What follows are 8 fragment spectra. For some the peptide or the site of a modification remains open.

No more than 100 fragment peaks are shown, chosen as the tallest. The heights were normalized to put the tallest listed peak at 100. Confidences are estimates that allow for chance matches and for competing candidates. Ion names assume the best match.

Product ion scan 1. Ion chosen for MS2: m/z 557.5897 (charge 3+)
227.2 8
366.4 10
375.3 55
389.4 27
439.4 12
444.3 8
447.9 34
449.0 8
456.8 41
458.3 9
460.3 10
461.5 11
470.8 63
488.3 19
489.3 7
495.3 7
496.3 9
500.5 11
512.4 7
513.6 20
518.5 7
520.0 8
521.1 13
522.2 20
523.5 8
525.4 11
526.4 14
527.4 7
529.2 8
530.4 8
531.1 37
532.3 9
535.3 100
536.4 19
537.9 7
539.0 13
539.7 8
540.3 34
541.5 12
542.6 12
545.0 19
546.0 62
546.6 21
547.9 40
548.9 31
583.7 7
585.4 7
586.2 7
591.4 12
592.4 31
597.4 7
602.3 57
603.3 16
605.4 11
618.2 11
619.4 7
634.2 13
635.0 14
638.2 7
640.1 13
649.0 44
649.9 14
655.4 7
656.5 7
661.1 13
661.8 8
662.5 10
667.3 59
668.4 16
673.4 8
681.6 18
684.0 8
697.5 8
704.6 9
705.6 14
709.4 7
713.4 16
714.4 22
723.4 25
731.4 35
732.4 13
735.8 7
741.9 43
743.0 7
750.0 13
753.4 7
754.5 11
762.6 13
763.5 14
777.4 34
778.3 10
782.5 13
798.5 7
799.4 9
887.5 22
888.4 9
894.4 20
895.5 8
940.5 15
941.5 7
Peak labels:
366.4  y_6^2
375.3  y_3
389.4  b_6^2
444.3  b_4
447.9  y_7^2
470.8  b_7^2
488.3  y_4
489.3  y_4 13C
535.3  b_8^2
592.4  b_9^2
602.3  y_5
603.3  y_5 13C
649.0  b_10^2
731.4  y_6
732.4  y_6 13C
750.0  y_11^2
777.4  b_6
894.4  y_7
895.5  y_7 13C
940.5  b_7
941.5  b_7 13C
Putative peptide: DGDRFWYENINNK - 0.99
Monoisotopic mass: 1669.7485 Da
Error: -0.7 ppm
Share of listed intensity explained: 35%
Residues whose order the peaks leave open: D1-G2, D3-R4, F5-W6, N11-K13

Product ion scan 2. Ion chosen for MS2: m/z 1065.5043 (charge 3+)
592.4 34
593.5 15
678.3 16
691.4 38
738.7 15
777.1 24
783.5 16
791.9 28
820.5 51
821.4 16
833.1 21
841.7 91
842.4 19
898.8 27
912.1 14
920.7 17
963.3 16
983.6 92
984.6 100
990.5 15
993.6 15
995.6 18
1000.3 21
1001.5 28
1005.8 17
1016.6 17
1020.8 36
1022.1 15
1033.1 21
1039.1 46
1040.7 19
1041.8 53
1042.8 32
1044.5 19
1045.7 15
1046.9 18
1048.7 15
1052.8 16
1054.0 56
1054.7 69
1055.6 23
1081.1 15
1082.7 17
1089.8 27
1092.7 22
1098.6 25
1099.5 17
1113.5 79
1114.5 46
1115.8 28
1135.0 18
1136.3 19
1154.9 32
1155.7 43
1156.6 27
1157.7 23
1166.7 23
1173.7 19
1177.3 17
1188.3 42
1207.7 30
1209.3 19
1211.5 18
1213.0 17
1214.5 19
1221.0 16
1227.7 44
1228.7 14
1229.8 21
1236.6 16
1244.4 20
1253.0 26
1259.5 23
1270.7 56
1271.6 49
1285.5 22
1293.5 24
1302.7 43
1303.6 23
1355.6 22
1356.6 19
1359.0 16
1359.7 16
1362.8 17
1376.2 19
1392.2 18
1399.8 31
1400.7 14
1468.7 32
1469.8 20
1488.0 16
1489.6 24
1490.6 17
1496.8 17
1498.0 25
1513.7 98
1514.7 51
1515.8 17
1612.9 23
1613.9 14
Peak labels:
592.4  y_6
593.5  y_6 13C
678.3  b_11^2
691.4  y_7
791.9  b_13^2
820.5  y_8
821.4  y_8 13C
841.7  b_14^2
920.7  y_17^2
983.6  y_9
984.6  y_18^2
1020.8  b_17^2
1041.8  y_19^2
1054.7  y_10
1055.6  y_10 13C
1113.5  b_9
1114.5  b_9 13C
1155.7  y_11
1156.6  y_11 13C
1188.3  b_20^2
1227.7  b_10
1228.7  b_10 13C
1270.7  y_12
1271.6  y_12 13C
1355.6  b_11
1356.6  b_11 13C
1399.8  y_13
1400.7  y_13 13C
1468.7  b_12
1469.8  b_12 13C
1513.7  y_14
1514.7  y_14 13C
Putative peptide: YADEFKDMINQLNVNEDTAYEVFAGVAK - 0.99
Monoisotopic mass: 3193.4914 Da
Error: -0.1 ppm
Share of listed intensity explained: 49%
Residues whose order the peaks leave open: Y1-I9, F23-K28

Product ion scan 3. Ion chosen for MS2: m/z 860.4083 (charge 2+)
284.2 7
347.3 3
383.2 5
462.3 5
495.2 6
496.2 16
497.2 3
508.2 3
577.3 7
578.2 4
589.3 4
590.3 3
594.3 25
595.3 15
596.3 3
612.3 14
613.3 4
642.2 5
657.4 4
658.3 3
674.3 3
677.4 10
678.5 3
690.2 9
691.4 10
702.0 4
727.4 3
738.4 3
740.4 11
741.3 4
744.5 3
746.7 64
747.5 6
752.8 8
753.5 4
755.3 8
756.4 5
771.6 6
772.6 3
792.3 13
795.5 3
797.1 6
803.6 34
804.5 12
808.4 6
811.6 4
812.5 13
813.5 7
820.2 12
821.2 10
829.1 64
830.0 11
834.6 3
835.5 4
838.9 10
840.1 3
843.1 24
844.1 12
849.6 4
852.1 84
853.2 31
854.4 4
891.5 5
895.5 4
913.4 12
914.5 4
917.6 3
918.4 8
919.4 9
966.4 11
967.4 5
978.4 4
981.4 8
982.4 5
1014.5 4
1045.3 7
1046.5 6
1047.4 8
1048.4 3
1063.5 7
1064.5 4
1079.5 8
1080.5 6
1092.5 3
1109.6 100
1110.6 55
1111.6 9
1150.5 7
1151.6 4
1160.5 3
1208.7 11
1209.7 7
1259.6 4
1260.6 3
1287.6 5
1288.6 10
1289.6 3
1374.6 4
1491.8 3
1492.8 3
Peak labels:
589.3  y_5
657.4  b_6-NH3
674.3  b_6
690.2  y_6
803.6  y_7
804.5  y_7 13C
917.6  b_8
918.4  y_8
Putative peptide: SETENLQDLTEDAVR - 0.60 or NTPEQSENM[+15.9949]KIAWR - 0.05
The fragments do not clearly separate these candidates.

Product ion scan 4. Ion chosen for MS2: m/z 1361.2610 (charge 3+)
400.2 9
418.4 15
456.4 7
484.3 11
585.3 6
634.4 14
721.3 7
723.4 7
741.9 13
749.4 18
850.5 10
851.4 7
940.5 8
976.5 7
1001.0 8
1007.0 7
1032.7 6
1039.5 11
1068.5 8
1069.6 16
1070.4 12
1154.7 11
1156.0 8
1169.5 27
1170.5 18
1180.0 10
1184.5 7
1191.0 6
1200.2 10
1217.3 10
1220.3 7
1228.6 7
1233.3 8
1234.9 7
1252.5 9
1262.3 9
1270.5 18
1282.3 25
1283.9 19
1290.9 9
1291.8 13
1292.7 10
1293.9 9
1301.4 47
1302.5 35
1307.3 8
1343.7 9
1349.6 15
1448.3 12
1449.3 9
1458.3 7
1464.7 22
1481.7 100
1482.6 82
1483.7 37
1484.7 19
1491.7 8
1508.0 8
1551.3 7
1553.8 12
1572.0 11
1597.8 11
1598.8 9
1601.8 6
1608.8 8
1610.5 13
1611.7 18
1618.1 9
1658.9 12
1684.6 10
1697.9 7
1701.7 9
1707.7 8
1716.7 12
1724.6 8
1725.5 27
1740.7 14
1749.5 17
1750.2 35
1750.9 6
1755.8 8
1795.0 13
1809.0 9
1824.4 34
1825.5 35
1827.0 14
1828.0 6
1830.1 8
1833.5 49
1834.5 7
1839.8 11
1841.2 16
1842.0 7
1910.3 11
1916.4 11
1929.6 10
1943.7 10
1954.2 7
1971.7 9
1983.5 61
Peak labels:
400.2  y_4-H2O
418.4  y_4
456.4  b_4
634.4  y_6
749.4  y_7
850.5  y_8
940.5  b_8
1039.5  b_9
1068.5  y_10
1154.7  b_10
1169.5  y_11
1170.5  y_11 13C
1252.5  b_11-NH3
1301.4  b_24^2
1349.6  b_25^2
1448.3  b_27-H2O^2
1464.7  y_28^2 or y_14-NH3
1481.7  y_14
1482.6  y_14 13C
1508.0  b_28^2
1551.3  b_29^2
1572.0  y_30^2
1597.8  b_14
1598.8  b_14 13C
1707.7  y_16-NH3
1724.6  y_16 or b_32^2
1749.5  y_33^2
1755.8  b_16
1827.0  b_17
1828.0  b_17 13C
1839.8  y_17
Putative peptide: KVEVEPEEVDDVDNSAASDLTDNEPSQTSMTDSEPSSK - 0.99
Monoisotopic mass: 4080.7601 Da
Error: +0.3 ppm
Share of listed intensity explained: 38%
Residues whose order the peaks leave open: K1-V4, P6-E8, D11-N14, S15-A16, S18-T21, D22-E24, S26-Q27, S33-E34, P35-K38

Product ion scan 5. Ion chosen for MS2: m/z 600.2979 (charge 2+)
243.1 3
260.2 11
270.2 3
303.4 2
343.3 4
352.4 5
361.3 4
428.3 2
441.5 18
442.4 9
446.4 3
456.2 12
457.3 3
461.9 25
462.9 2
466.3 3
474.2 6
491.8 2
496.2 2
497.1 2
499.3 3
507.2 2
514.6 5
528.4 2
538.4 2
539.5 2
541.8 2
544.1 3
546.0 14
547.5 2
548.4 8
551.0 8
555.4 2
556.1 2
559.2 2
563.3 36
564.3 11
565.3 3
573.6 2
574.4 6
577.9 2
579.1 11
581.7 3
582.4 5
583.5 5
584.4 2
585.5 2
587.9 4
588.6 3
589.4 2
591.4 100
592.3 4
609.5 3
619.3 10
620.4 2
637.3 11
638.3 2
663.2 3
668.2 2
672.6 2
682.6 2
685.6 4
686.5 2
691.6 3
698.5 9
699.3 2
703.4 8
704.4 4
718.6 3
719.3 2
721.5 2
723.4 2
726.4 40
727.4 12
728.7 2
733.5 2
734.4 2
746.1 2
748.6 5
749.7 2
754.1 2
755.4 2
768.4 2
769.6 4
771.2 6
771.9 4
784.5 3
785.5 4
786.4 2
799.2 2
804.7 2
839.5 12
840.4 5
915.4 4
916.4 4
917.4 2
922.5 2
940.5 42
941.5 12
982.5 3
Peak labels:
260.2  b_2
456.2  b_4-H2O
457.3  b_4-H2O 13C
461.9  y_8-H2O^2
466.3  y_4
474.2  b_4
563.3  y_5
564.3  y_5 13C
591.4  precursor-H2O^2
619.3  b_5-H2O
620.4  b_5-H2O 13C
637.3  b_5
638.3  b_5 13C
726.4  y_6
727.4  y_6 13C
839.5  y_7
840.4  y_7 13C
922.5  y_8-H2O
940.5  y_8
941.5  y_8 13C
Putative peptide: VC[+57.0215]TIYPSGFR - 0.99
Monoisotopic mass: 1198.5805 Da
Error: +0.6 ppm
Share of listed intensity explained: 56%
Residues whose order the peaks leave open: V1-C2, S7-R10

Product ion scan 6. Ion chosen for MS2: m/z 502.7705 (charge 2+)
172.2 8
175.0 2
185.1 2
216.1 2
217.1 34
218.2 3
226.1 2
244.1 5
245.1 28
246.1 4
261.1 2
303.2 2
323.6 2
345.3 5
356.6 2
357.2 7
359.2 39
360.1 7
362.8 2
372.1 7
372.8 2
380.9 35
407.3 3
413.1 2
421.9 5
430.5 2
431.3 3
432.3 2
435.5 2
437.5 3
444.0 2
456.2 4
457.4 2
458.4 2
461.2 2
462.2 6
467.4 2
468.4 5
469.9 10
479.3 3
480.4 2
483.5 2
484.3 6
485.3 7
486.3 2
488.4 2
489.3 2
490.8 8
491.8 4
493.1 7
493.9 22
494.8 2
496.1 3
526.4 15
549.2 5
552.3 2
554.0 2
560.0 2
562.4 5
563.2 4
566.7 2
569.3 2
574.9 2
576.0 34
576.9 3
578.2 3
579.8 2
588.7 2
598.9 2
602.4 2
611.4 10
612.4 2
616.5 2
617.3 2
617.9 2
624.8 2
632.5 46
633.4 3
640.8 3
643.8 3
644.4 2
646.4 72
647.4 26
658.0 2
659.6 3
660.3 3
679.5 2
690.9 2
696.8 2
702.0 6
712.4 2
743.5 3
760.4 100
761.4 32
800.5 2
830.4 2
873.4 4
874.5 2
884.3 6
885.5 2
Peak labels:
175.0  y_1
217.1  a_2
245.1  b_2
345.3  y_3
359.2  b_3
360.1  b_3 13C
380.9  y_7^2
456.2  b_4
493.9  precursor-H2O^2
496.1  b_5-NH3
549.2  y_5
646.4  y_6
647.4  y_6 13C
660.3  b_6
760.4  y_7
761.4  y_7 13C
830.4  b_8
Putative peptide: MINPGFGIR - 0.99
Monoisotopic mass: 1003.5273 Da
Error: -0.9 ppm
Share of listed intensity explained: 54%
Residues whose order the peaks leave open: M1-I2, G5-F6, G7-I8

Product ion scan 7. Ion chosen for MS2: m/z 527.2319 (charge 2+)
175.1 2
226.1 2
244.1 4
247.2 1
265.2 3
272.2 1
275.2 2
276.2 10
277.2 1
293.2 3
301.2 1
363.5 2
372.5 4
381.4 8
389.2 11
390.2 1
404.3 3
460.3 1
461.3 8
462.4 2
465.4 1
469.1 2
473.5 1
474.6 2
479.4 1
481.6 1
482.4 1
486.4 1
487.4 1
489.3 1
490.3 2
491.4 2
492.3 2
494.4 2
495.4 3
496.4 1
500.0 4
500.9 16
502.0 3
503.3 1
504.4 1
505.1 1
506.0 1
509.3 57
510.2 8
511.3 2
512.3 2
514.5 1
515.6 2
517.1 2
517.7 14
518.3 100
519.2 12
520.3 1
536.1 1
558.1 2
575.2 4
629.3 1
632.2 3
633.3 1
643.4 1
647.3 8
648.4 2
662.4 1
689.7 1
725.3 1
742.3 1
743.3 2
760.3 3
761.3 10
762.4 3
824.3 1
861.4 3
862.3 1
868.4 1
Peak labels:
265.2  a_2
276.2  y_2
293.2  b_2
381.4  y_7^2
389.2  b_3-H2O
404.3  y_3
461.3  y_4
462.4  y_4 13C
575.2  b_5-H2O
632.2  b_6-H2O
647.3  y_6
648.4  y_6 13C
760.3  b_7-H2O
761.3  y_7
762.4  y_7 13C
861.4  b_8-H2O
862.3  b_8-H2O 13C
Putative peptide: EYNEGGQTR - 0.99
Monoisotopic mass: 1052.4523 Da
Error: -2.9 ppm
Share of listed intensity explained: 23%
Residues whose order the peaks leave open: E1-Y2, E4-G5, T8-R9

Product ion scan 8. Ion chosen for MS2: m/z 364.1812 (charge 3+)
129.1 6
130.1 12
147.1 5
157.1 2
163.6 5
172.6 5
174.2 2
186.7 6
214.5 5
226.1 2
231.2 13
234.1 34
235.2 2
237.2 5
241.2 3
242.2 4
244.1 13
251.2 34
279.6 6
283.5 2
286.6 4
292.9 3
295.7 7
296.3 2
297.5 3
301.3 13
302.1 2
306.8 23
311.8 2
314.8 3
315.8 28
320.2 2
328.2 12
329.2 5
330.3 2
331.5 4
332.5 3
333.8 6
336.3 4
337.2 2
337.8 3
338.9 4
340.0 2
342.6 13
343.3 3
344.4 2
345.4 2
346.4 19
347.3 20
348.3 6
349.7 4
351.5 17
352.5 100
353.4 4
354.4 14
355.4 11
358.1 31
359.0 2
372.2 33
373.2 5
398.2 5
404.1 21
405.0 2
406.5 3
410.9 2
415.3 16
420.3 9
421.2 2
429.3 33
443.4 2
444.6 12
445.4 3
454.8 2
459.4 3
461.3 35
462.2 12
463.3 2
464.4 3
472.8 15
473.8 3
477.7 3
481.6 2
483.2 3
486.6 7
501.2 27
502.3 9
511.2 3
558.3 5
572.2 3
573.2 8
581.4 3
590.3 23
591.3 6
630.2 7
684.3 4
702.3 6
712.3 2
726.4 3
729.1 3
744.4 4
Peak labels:
130.1  y_1-NH3
147.1  y_1
226.1  b_2-H2O
231.2  y_4^2
234.1  y_2
244.1  b_2
251.2  b_5^2
301.3  b_3
306.8  b_6-H2O^2
315.8  b_6^2
347.3  y_3
358.1  precursor-H2O^3
372.2  b_4
373.2  b_4 13C
415.3  y_8-H2O^2
420.3  b_8-H2O^2
429.3  b_8^2
461.3  y_4
462.2  y_4 13C
472.8  b_9^2 or y_9-H2O^2
501.2  b_5
502.3  b_5 13C
573.2  y_5-NH3
590.3  y_5
591.3  y_5 13C
630.2  b_6
744.4  b_7
Putative peptide: KDGAEENLSK - 0.90
Monoisotopic mass: 1089.5302 Da
Error: -7.7 ppm
Share of listed intensity explained: 52%
Residues whose order the peaks leave open: K1-D2

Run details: Species of origin: Magallana gigas. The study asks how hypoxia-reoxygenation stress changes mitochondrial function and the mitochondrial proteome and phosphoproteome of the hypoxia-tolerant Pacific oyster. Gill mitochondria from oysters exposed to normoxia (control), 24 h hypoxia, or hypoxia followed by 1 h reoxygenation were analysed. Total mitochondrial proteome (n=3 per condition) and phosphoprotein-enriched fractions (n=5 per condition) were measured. Digestion of the proteins employed trypsin. Fragment m/z values are accurate only to about 0.5.